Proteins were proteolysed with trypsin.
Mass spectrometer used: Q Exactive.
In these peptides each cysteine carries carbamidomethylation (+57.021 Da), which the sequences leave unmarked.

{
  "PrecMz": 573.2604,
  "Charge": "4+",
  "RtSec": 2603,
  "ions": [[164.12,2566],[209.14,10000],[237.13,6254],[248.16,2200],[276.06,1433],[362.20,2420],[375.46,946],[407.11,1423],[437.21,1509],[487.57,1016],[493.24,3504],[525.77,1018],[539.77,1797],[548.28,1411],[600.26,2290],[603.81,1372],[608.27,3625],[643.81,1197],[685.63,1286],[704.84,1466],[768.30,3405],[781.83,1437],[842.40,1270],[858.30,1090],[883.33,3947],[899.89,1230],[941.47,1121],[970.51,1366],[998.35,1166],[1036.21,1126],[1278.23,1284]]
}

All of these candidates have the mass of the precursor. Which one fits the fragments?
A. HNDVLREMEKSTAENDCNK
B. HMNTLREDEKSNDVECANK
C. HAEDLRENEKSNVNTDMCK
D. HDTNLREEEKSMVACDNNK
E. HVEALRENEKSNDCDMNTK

Selected: E, HVEALRENEKSNDCDMNTK.

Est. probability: 99%
Labelled peaks:
248.16 → y2 +TK
362.20 → y3 +N
493.24 → y4 +M
608.27 → y5 +D
768.30 → y6 +C
883.33 → y7 +D
237.13 → b2 +HV
437.21 → b4 +EA
539.77 → b9 2+
603.81 → b10 2+ +K
209.14 → a2
276.06 → internal-DC
407.11 → internal-CDM